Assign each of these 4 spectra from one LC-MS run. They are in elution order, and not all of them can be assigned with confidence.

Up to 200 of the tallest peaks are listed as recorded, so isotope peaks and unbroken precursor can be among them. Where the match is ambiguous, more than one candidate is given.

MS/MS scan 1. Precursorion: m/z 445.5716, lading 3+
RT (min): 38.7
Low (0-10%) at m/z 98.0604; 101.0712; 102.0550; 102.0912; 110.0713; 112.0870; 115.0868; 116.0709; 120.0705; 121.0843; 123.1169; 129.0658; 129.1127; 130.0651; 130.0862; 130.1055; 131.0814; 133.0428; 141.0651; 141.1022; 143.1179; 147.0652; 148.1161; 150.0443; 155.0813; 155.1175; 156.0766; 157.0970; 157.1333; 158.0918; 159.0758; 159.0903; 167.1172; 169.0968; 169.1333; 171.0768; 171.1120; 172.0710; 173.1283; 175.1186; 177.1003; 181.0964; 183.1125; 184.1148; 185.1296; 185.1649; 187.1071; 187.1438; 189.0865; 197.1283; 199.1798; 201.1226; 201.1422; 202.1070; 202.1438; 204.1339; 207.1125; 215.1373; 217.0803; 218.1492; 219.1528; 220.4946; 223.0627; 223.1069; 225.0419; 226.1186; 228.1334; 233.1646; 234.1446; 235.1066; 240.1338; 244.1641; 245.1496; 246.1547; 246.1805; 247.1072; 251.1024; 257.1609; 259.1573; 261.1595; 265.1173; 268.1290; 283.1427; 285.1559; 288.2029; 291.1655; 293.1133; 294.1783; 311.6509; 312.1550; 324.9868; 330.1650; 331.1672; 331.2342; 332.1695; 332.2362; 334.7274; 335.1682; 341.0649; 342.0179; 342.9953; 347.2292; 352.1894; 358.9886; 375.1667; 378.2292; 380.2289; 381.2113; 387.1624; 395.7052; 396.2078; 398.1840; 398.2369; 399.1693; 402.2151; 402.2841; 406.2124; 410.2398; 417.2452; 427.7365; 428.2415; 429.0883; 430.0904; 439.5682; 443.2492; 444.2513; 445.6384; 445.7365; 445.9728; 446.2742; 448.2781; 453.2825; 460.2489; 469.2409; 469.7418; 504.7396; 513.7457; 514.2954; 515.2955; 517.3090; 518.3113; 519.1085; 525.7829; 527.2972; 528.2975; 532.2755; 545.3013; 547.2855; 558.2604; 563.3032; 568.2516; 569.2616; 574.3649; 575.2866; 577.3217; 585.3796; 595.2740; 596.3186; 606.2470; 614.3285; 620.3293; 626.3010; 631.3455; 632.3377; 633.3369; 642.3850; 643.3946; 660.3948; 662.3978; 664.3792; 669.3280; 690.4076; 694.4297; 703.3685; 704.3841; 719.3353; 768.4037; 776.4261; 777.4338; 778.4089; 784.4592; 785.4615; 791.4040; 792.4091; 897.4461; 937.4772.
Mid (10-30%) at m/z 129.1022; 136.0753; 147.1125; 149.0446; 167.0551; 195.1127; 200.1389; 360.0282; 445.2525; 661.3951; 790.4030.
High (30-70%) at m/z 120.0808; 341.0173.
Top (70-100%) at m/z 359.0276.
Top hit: [+57.0215]-QVLFSADDRVK, probability 55%
Fragment annotation: 101.0712 (Q immonium) | 112.0870 (R-NH3 immonium) | 120.0808 (F immonium) | 121.0843 (F immonium isotope) | 129.1022 (y1-H2O+) | 129.1127 (R immonium) | 130.0862 (y1-NH3+) | 147.1125 (y1+) | 148.1161 (y1+ isotope) | 158.0918 (a1+) | 246.1805 (y2+) | 257.1609 (a2+) | 259.1573 (y4++) | 268.1290 (b2-NH3+) | 285.1559 (b2+) | 352.1894 (y6++) | 380.2289 (b3-H2O+) | 381.2113 (b3-NH3+) | 395.7052 (y7++) | 396.2078 (y7++ isotope) | 398.2369 (b3+) | 402.2841 (y3+) | 439.5682 (prec-H2O+++) | 469.2409 (y8++) | 469.7418 (y8++ isotope) | 517.3090 (y4+) | 518.3113 (y4+ isotope) | 525.7829 (y9++) | 527.2972 (b4-H2O+) | 545.3013 (b4+) | 614.3285 (b5-H2O+) | 632.3377 (b5+) | 633.3369 (b5+ isotope) | 703.3685 (b6+) | 790.4030 (y7+) | 791.4040 (y7+ isotope) | 792.4091 (y7+ 2nd isotope) | 937.4772 (y8+)

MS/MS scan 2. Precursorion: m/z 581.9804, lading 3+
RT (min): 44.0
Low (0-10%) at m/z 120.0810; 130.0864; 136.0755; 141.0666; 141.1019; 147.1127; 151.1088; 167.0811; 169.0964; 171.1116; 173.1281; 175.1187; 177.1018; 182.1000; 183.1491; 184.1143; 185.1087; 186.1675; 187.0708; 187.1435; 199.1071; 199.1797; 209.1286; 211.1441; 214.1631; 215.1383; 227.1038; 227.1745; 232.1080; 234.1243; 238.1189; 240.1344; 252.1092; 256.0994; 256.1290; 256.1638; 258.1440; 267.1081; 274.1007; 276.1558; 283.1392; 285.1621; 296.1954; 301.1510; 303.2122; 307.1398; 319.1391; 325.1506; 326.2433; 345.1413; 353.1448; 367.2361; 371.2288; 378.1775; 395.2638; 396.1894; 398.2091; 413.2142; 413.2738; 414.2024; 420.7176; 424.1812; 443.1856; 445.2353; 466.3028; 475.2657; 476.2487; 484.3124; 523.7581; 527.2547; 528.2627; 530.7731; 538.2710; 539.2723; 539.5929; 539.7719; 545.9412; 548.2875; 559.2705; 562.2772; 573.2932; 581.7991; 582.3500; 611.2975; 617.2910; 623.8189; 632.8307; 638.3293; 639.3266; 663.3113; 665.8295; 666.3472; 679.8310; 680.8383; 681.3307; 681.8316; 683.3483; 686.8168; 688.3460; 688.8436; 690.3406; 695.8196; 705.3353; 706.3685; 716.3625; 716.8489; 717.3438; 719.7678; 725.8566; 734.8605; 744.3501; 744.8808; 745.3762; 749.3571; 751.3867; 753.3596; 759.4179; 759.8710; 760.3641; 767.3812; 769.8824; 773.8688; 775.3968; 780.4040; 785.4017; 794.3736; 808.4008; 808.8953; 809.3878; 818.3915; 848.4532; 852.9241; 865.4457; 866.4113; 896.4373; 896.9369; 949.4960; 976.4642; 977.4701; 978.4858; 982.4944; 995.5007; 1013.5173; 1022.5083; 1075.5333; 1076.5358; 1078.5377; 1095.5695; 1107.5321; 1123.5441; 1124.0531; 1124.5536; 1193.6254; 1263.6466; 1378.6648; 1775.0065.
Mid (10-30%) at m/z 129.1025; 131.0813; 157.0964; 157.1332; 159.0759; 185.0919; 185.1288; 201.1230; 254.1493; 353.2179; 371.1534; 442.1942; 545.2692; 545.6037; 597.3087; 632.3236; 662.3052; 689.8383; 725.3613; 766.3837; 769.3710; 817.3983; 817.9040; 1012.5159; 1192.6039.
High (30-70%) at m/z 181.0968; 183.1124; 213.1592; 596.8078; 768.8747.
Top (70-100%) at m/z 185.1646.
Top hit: LAALGDKVNSLGETAER, probability 75%
Fragment annotation: 157.1332 (a2+) | 175.1187 (y1+) | 185.1288 (b2+) | 256.1638 (b3+) | 476.2487 (y4+) | 538.2710 (y10++) | 662.3052 (y6+) | 663.3113 (y6+ isotope) | 679.8310 (y13-NH3++) | 688.3460 (y13++) | 688.8436 (y13++ isotope) | 744.8808 (y14++) | 745.3762 (y14++ isotope) | 775.3968 (y7+) | 780.4040 (y15++) | 785.4017 (b16++) | 976.4642 (y9+) | 977.4701 (y9+ isotope) | 1075.5333 (y10+) | 1076.5358 (y10+ isotope)

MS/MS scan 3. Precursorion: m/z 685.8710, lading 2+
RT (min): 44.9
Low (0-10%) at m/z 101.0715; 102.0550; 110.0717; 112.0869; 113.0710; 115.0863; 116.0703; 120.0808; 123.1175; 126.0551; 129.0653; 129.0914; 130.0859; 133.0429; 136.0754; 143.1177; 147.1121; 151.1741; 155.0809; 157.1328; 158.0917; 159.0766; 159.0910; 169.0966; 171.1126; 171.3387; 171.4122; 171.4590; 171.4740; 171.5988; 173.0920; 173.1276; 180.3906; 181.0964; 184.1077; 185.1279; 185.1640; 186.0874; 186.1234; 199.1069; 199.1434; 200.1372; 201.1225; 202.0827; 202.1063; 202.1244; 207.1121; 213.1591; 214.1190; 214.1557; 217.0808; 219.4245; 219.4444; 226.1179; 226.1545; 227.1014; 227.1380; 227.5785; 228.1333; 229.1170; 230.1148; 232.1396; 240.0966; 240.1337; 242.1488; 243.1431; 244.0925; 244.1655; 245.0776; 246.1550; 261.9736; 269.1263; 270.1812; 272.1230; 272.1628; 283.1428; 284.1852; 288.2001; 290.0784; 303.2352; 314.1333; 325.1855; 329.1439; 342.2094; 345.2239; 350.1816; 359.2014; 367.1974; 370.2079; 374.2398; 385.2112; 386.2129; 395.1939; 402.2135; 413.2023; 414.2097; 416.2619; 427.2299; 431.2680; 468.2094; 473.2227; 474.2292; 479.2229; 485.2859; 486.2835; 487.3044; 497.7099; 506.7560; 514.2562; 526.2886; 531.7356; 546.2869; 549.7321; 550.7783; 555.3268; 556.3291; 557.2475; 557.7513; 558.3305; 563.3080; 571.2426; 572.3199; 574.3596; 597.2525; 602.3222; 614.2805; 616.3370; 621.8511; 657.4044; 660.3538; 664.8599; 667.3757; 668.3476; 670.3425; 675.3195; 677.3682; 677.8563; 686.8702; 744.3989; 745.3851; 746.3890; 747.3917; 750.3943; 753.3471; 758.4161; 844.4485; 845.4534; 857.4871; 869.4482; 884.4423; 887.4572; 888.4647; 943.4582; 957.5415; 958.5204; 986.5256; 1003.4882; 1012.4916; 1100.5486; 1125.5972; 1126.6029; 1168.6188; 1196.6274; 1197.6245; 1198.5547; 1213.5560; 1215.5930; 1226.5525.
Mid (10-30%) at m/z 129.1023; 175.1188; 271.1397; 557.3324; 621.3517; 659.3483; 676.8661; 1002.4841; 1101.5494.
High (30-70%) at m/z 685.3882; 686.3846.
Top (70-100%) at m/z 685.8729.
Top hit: EVRELQEQLAR, probability 99%
Modified residues: none
Theoretical neutral mass: 1369.7314 Da
Intensity explained: 28%
Bond coverage: 10 of 10
From protein: Glial fibrillary acidic protein (GFAP, P14136)
Protein's organism: Homo sapiens
Fragment annotation: 101.0715 (Q immonium) | 102.0550 (a1+) | 112.0869 (R-NH3 immonium) | 158.0917 (y1-NH3+) | 175.1188 (y1+) | 201.1225 (a2+) | 202.1244 (a2+ isotope) | 229.1170 (b2+) | 246.1550 (y2+) | 342.2094 (y3-NH3+) | 487.3044 (y4+) | 506.7560 (b8++) | 514.2562 (b4+) | 563.3080 (b9++) | 616.3370 (y5+) | 621.3517 (y10++) | 621.8511 (y10++ isotope) | 676.8661 (prec-H2O++) | 677.3682 (prec-H2O++ isotope) | 685.8729 (prec++) | 744.3989 (y6+) | 857.4871 (y7+) | 884.4423 (b7+) | 986.5256 (y8+) | 1012.4916 (b8+) | 1125.5972 (b9+) | 1126.6029 (b9+ isotope) | 1196.6274 (b10+) | 1197.6245 (b10+ isotope)

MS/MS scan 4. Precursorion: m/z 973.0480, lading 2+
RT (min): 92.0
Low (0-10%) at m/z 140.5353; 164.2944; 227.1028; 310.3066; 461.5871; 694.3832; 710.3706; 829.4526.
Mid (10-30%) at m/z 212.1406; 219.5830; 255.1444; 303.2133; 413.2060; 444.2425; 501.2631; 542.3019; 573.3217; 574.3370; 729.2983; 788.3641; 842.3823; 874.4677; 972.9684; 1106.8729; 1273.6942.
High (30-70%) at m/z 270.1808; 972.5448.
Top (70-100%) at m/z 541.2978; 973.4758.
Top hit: VGIFPRTYIELLPPAEK at M+2, probability 60%
Fragment annotation: 270.1808 (b3+) | 444.2425 (y4+) | 541.2978 (y5+) | 542.3019 (y5+ isotope) | 1273.6942 (y11+)

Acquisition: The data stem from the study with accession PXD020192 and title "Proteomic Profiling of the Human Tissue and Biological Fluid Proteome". Sampled organism(s): Homo sapiens. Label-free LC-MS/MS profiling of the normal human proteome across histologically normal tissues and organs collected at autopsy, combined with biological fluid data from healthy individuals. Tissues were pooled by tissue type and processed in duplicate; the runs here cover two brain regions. Sample details: material: medulla oblongata; clinical group: normal. The peptides come from proteins digested with trypsin. Run on Q Exactive HF, fragmented with HCD.